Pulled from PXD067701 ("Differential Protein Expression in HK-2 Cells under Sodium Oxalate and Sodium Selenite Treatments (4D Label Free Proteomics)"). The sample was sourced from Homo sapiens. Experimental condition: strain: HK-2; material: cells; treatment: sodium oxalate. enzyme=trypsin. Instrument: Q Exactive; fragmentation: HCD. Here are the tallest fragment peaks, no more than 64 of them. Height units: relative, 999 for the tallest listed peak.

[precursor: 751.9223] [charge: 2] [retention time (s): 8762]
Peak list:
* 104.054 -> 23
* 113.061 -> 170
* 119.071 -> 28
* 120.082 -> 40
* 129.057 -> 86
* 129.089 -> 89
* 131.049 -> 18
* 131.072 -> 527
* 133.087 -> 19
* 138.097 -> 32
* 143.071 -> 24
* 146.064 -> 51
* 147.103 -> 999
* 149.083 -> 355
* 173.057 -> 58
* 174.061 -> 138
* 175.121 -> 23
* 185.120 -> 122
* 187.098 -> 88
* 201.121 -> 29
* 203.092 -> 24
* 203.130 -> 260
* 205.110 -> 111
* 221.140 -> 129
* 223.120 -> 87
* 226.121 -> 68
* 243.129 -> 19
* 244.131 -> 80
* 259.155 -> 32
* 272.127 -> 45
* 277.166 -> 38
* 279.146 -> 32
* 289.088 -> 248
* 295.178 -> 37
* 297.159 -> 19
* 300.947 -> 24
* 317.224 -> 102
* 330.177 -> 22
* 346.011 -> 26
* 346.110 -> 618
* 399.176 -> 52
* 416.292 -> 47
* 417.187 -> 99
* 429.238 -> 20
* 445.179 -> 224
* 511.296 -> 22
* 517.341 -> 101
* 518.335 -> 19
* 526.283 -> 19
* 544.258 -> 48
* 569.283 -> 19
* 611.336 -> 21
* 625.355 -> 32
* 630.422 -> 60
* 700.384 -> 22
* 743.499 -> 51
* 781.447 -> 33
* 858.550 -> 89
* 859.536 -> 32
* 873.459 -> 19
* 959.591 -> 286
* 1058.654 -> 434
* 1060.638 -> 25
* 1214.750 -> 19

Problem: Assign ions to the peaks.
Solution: [(317.224, "y3"), (416.292, "y4"), (517.341, "y5"), (630.422, "y6"), (743.499, "y7"), (858.550, "y8"), (959.591, "y9"), (1058.654, "y10"), (1214.750, "y12"), (174.061, "b1"), (289.088, "b2"), (346.110, "b3"), (445.179, "b4"), (544.258, "b5"), (146.064, "a1"), (417.187, "a4"), (272.127, "int. DGV"), (429.238, "int. VTDL"), (104.054, "M immonium")]

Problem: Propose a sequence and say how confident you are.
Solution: [+42.0106]-MDGVVTDLITVGLK (prob. 99%)

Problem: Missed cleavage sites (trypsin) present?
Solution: None were missed.

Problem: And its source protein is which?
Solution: Polypyrimidine tract-binding protein 3 (PTBP3, O95758), residues 1 to 14.

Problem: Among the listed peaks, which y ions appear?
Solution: y3, y4, y5, y6, y7, y8, y9, y10 and y12.

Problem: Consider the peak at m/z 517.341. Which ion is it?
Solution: The m/z 517.341 peak is y5, meaning the last 5 residues (TVGLK), charge 1+.